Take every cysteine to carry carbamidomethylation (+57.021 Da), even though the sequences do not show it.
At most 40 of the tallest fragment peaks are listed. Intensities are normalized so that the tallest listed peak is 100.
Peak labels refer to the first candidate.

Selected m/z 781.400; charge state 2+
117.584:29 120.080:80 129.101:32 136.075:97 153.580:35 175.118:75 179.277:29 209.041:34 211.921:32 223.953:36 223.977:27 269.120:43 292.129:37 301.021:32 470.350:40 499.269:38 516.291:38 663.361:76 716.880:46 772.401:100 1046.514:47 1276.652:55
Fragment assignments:
y1 +R	175.118
y4 +PPF	516.291
y5 +F	663.361
y10	1276.652
y11(2+) +R	716.880
b8	1046.514
y4-NH3	499.269
b2-NH3	269.120
prec-H2O(2+)	772.401
F immonium	120.080
Peptide matches:
  ERLEEIEFPPFR [90%]
Theoretical neutral mass: 1560.7936 Da
Backbone bonds with an ion: 5 of 11
Protein match: Beta-N-acetylglucosaminidase (nagZ, A0A0K2G6R4)
Residues: 194-205
Measured neutral mass: 1560.785 Da

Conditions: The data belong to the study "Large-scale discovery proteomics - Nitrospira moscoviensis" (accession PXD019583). The sample derives from Nitrospira moscoviensis. Sample conditions: run type: fraction series; strain: M-1; genome: NZ_CP011801.1; material: cells; medium: NOB mineral salts medium with nitrite; setting: membrane bioreactor, steady state; extract: soluble protein fraction, high pH reversed-phase fractionated; fraction: high pH fraction 5. Proteolytic enzyme: trypsin. The spectra were recorded on Q Exactive.